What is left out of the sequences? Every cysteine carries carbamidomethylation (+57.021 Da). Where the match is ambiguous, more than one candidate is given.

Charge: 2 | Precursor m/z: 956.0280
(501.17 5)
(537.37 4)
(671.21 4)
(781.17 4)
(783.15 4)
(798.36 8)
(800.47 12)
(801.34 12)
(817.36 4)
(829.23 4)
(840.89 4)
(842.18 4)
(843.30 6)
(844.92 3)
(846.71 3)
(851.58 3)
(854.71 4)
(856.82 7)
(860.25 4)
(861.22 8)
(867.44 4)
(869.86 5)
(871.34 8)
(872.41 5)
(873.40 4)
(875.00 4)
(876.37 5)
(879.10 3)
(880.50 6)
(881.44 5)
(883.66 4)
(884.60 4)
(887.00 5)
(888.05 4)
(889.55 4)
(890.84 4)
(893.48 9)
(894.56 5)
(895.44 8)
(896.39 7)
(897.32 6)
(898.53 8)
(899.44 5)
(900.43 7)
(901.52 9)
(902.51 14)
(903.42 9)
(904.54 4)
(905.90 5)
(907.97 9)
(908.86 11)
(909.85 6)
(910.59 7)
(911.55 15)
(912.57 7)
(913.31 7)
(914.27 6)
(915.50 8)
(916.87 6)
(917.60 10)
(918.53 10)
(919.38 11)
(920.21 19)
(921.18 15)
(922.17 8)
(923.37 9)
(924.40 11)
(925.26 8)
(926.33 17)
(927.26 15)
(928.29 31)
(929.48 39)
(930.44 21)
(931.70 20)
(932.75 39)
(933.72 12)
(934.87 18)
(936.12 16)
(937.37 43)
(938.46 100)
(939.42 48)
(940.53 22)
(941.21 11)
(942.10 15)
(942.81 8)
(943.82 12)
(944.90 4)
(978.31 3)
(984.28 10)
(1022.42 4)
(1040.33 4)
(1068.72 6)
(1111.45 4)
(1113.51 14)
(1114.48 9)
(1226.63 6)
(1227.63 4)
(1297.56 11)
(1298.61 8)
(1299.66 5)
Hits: {"EAQEGVAIEIAEAVIGALK": "good, 90%"}
Mods: none; Formula: C84H143N21O29; Calculated mass: 1910.0361 Da; Mass error: +2.8 ppm; Intensity explained: 12%; Backbone bonds with an ion: 8 of 18; Observed mass: 1910.041 Da; Order taken from the database: E1-V6, A13-V14, I15-K19
What each peak is: 501.17 (y5); 671.21 (y7); 781.17 (b8-NH3); 798.36 (b8); 800.47 (y8); 871.34 (y9); 872.41 (y9 M+1); 984.28 (y10); 1022.42 (b10-H2O); 1040.33 (b10); 1111.45 (b11); 1113.51 (y11); 1114.48 (y11 M+1); 1226.63 (y12); 1227.63 (y12 M+1); 1297.56 (y13); 1298.61 (y13 M+1)

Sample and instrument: Cleavage enzyme: trypsin. Fragmentation = CID. Fragment masses are of low resolution, good to about 0.5 m/z.